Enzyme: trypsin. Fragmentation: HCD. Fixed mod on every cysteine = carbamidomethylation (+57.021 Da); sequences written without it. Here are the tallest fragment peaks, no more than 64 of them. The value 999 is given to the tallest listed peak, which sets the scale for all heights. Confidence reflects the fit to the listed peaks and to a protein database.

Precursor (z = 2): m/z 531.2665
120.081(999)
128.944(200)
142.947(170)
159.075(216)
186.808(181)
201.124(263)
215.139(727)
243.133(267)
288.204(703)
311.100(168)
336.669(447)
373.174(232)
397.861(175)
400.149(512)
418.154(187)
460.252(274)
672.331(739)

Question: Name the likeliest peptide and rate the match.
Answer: EIFPDGDIR, 98%

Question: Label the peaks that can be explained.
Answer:
120.081,imm(F)
672.331,y6
215.139,a2
288.204,y2
336.669,y6++
460.252,y4
243.133,b2